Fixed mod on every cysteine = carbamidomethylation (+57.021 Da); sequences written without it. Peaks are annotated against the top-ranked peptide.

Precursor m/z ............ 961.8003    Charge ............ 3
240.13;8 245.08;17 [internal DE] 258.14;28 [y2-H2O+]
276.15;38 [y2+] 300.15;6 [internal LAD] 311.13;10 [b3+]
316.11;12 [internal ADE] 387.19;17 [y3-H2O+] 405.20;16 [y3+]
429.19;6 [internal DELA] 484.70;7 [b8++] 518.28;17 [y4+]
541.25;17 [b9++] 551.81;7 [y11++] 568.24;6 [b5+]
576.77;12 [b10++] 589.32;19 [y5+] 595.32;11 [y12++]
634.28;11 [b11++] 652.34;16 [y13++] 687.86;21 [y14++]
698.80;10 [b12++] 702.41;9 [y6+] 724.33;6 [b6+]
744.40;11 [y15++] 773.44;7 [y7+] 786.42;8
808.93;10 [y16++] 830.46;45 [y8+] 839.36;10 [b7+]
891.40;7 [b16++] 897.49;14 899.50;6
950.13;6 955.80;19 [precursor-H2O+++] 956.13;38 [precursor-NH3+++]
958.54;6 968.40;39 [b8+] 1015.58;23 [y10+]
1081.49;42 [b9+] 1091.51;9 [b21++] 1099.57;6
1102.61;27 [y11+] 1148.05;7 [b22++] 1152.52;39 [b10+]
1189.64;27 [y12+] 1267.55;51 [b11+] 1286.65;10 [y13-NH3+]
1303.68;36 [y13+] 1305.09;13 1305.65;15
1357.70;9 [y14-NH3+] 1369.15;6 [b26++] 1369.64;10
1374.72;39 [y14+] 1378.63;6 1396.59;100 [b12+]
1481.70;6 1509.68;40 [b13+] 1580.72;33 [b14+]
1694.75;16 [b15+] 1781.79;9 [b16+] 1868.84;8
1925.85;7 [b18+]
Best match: [Gln->pyro-Glu]-QAQQERDELADEIANSSGKGALALEEK (very strong, 99%)
Elemental formula: C119H195N35O48
Precursor mass error: -3.6 ppm
Intensity explained: 90%
Backbone bonds with an ion: 23 of 26
Organism: Homo sapiens
Precursor neutral mass: 2882.379 Da
Order not shown by the fragments: Q1-Q3, Q4-E5

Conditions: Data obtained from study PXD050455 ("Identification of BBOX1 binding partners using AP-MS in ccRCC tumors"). The biological material was derived from Homo sapiens. Experimental condition: material: cell-derived xenograft tumor; extract: HA-agarose immunoprecipitate, tryptic digest. Protease used: trypsin. Setup: Q Exactive HF, HCD.